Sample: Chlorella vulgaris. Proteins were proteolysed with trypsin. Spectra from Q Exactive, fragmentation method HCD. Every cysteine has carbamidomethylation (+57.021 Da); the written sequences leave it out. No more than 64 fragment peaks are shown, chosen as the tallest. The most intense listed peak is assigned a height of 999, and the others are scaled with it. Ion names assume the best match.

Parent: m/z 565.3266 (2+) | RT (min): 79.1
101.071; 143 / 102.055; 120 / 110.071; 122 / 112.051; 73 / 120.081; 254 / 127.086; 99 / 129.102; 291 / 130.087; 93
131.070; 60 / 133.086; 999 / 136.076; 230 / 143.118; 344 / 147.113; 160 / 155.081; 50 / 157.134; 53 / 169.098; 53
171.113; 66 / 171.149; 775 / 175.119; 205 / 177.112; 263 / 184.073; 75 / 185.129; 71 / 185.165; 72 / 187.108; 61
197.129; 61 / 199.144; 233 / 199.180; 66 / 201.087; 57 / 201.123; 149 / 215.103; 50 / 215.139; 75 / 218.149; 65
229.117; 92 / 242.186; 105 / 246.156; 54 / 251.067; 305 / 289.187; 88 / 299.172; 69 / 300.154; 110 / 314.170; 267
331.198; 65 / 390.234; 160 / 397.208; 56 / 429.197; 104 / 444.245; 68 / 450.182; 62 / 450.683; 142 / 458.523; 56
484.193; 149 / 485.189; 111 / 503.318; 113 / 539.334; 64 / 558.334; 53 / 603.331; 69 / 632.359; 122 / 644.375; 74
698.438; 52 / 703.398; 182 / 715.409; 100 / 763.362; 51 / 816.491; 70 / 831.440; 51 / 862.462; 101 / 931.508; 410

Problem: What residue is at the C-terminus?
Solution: Lysine (K).

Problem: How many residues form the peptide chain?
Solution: 11 amino acid residues.

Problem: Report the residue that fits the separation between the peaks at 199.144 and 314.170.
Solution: The gap equals 115.026 and corresponds to aspartate (D), which has a residue mass of 115.027.

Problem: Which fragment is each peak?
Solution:
147.113 → y1 +K
218.149 → y2 +A
289.187 → y3 +A
390.234 → y4 +T
503.318 → y5 +I
632.359 → y6 +E
703.398 → y7 +A
931.508 → y9 +DL
199.144 → b2 +VV
314.170 → b3 +D
129.102 → y1-H2O
130.087 → y1-NH3
201.123 → y2-NH3
171.149 → a2
300.154 → internal DLA
429.197 → internal DLAE
102.055 → imm E

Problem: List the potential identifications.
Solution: VVDLAEITAAK - 99%

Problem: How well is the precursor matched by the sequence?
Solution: The m/z should be 565.3268 in theory, so the error is -0.3 ppm.

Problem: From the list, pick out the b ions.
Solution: b2 and b3.

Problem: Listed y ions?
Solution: y1, y2, y3, y4, y5, y6, y7 and y9.

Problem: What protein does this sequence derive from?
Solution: Glyceraldehyde-3-phosphate dehydrogenase (D9Q98_009981, A0A9D4TFY7), residues 394 to 404.